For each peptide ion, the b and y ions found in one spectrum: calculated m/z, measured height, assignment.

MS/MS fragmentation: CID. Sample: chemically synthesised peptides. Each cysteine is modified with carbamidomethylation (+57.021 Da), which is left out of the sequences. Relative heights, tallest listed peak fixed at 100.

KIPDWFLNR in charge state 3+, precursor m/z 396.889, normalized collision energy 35
> 175.119[7] y1
> 201.627[13] y3++
> 242.186[6] b2
> 275.161[35] y4++
> 289.162[27] y2
> 320.676[16] b5++
> 339.239[2] b3
> 368.200[8] y5++
> 402.246[100] y3
> 425.714[1] y6++
> 450.753[28] b7++
> 454.266[8] b4
> 474.240[10] y7++
> 507.774[3] b8++
> 530.782[3] y8++
> 549.314[25] y4
> 640.345[26] b5
> 787.414[9] b6

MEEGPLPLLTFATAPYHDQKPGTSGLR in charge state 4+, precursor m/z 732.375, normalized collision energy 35
> 261.090[8] b2
> 390.133[4] b3
> 447.154[3] b4
> 472.270[2] y9++
> 485.916[1] y13+++
> 598.313[2] y11++
> 615.980[1] y17+++
> 657.291[4] b6
> 687.378[10] y7
> 757.402[31] y21+++
> 763.889[9] y14++
> 814.413[11] y15++
> 815.473[4] y8
> 827.448[42] y23+++
> 846.455[61] y24+++
> 849.932[7] y16++
> 867.428[2] b8
> 889.469[100] y25+++
> 923.466[8] y17++
> 932.484[15] y26+++
> 943.532[3] y9
> 973.990[10] y18++
> 980.512[1] b9
> 992.480[3] b18++
> 1030.532[4] y19++
> 1135.600[16] y21++

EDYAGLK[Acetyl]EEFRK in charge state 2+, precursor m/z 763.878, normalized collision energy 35
> 245.077[2] b2
> 303.214[3] y2
> 408.140[3] b3
> 439.740[2] y6++
> 450.282[13] y3
> 479.177[1] b4
> 496.282[2] y7++
> 524.793[14] y8++
> 536.199[2] b5
> 560.311[15] y9++
> 579.325[13] y4
> 641.843[100] y10++
> 649.283[5] b6
> 690.825[7] b11++
> 699.357[58] y11++
> 708.367[28] y5
> 819.388[5] b7
> 878.473[39] y6
> 948.431[2] b8
> 991.557[11] y7
> 1048.579[45] y8
> 1077.474[3] b9
> 1119.616[14] y9
> 1224.542[1] b10
> 1282.679[1] y10
> 1380.643[6] b11